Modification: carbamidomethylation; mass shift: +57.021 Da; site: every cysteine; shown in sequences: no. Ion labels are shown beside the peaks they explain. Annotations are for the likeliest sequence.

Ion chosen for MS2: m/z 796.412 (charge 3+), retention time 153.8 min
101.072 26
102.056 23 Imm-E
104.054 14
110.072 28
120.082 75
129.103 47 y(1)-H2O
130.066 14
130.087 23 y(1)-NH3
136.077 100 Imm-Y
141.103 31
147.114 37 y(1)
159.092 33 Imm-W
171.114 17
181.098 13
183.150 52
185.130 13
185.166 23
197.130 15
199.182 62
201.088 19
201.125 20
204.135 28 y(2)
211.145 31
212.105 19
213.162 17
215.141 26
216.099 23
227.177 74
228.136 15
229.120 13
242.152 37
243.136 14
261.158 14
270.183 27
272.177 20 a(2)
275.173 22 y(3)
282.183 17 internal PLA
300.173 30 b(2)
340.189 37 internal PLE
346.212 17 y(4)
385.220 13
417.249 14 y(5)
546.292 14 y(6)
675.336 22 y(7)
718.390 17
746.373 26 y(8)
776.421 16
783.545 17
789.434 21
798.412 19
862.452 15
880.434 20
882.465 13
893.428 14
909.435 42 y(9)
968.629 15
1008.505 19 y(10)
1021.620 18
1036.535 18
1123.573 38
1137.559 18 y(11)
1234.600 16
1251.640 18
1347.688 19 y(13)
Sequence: LWAETPLAASPLEVYAEEAAAGK
Probability correct: 99%
Monoisotopic mass: 2386.2056 Da | Backbone bonds with an ion: 13 of 22 | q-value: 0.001 | Source protein: Small ribosomal subunit protein uS5 (RPS21, Q5A900) | Protein's organism: Candida albicans | Neutral mass: 2386.214 Da | Cleavage: one end was not made by the enzyme

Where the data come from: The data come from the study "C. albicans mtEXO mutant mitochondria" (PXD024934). The sample was sourced from Candida albicans. The sample: material: isolated mitochondria; extract: FASP trypsin digest. Digestion: trypsin. These are HCD spectra acquired on LTQ Orbitrap Elite.